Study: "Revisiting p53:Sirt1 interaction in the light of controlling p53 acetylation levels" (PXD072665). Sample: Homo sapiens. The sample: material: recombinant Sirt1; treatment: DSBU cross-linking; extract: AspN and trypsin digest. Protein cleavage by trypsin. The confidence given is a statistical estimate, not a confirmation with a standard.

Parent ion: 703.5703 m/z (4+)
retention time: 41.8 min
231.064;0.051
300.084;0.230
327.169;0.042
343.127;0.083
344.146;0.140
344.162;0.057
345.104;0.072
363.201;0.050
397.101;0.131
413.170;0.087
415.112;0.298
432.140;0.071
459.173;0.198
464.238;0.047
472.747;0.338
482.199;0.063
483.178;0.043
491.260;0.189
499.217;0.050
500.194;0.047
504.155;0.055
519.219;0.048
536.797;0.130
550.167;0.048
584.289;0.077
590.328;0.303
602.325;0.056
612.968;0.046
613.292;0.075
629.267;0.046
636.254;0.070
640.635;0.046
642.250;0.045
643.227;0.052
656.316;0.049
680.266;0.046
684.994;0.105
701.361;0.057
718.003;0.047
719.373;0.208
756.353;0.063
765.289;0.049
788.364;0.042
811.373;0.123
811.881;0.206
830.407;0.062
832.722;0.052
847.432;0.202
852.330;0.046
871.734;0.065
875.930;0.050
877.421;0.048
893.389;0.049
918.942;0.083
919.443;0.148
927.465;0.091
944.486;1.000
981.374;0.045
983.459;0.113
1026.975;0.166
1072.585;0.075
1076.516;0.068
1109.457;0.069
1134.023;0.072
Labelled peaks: [(363.20, "y3"), (491.26, "y4"), (590.33, "y5"), (719.37, "y6"), (847.43, "y7"), (944.49, "y8"), (472.75, "y8^2"), (1072.59, "y9"), (536.80, "y9^2"), (811.37, "y14^2"), (918.94, "y16^2"), (612.97, "y16^3"), (983.46, "y17^2"), (1026.98, "y18^2"), (684.99, "y18^3"), (1076.52, "y19^2"), (718.00, "y19^3"), (1134.02, "y20^2"), (756.35, "y20^3"), (432.14, "b4"), (701.36, "y6-H2O"), (830.41, "y7-NH3"), (927.47, "y8-NH3"), (464.24, "y8-NH3^2"), (300.08, "b3-NH3"), (415.11, "b4-NH3"), (642.25, "b6-H2O"), (643.23, "b6-NH3"), (231.06, "DD internal"), (344.15, "DDL internal"), (345.10, "NDD internal"), (459.17, "DDLD internal"), (811.88, "y14^2 iso1"), (919.44, "y16^2 iso1")]
Peptide matches: {"SNDDLDVSESKGCMEEKPQEVQTSR": "99%"}
PTMs: none
Monoisotopic mass: 2810.2335 Da
Bonds covered: 14 of 24
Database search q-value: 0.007
From protein: NAD-dependent protein deacetylase sirtuin-1 (SIRT1, Q96EB6)
Position in protein: 562-586
Organism: Homo sapiens
Measured neutral mass: 2810.252 Da
Order not shown by the fragments: S1-D4, S10-K11, G12-E16, T23-R25